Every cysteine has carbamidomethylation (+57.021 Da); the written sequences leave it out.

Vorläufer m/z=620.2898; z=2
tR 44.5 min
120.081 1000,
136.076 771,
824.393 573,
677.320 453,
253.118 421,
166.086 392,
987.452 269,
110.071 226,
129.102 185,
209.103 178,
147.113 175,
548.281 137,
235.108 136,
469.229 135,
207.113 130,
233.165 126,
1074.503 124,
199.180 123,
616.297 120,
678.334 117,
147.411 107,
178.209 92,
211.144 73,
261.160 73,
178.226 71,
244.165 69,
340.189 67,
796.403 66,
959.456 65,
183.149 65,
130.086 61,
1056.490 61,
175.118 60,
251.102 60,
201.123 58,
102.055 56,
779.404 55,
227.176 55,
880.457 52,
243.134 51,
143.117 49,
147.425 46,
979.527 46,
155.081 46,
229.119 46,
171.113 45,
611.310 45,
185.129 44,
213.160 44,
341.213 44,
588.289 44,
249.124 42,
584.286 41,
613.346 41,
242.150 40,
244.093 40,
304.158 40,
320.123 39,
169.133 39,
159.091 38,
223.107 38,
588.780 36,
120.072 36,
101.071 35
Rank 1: HAPLEEFYSF
Certainty: very high
Other contenders: nothing close
Chemical formula: C60H78N12O17; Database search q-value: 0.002; Observed mass: 1238.565 Da; Residues whose order the peaks leave open: H1-A2, P3-E5
Fragment annotation:
166.09,y1
253.12,y2
209.10,b2
548.28,b5
677.32,b6
824.39,b7
987.45,b8
235.11,y2-H2O
1056.49,b9-H2O
796.40,a7
959.46,a8
183.15,int PL-CO
211.14,int PL
223.11,int YS-CO
243.13,int LE
251.10,int YS
340.19,int PLE
469.23,int PLEE
616.30,int PLEEF
102.06,imm E
110.07,imm H
120.08,imm F
136.08,imm Y
678.33,b6 M+1

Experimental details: Note that the data were acquired on Orbitrap Fusion ETD with HCD fragmentation. These are synthetic peptides, not a digest.